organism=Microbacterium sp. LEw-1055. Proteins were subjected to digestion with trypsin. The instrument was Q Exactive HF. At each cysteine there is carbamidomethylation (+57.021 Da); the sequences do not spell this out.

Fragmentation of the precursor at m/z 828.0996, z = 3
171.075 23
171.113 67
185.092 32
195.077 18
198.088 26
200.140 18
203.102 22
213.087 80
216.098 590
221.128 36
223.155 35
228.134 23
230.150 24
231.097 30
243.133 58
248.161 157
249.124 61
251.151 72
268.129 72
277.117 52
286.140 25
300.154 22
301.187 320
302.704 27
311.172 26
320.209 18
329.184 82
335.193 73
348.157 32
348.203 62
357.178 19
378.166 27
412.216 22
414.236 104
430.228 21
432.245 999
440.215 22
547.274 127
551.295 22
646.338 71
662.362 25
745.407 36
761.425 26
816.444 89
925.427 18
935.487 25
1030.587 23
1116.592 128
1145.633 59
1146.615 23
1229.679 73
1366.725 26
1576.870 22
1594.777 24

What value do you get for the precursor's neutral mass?
(m/z − 1.00728) × 3 = 2481.277 Da.

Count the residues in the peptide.
24 residues long.

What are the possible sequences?
TGGIETFEAPIHISNVAVVDPSTK
Confidence: 99%

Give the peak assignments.
internal GI (171.11), internal PS (185.09), b(3)-H2O (198.09), internal ET-CO (203.10), internal DP (213.09), b(3) (216.10), internal TF-CO (221.13), internal IH-CO (223.16), internal GGI (228.13), y(2)-H2O (230.15), internal ET (231.10), internal IE (243.13), y(2) (248.16), internal TF (249.12), internal IH (251.15), internal PST-H2O (268.13), internal FE (277.12), internal PST (286.14), internal GIE (300.15), a(4) (301.19), b(4)-H2O (311.17), b(4) (329.18), y(3) (335.19), internal FEA (348.16), internal PIH (348.20), internal GGIE (357.18), internal ETF (378.17), y(4)-H2O (414.24), y(4) (432.25), b(5)-H2O (440.22), y(5) (547.27), y(6) (646.34), internal PIHISN (662.36), y(7) (745.41), y(8) (816.44), y(11) (1116.59), y(12) (1229.68), y(15) (1576.87)

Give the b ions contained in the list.
b3 and b4.

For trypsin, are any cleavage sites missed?
There are none.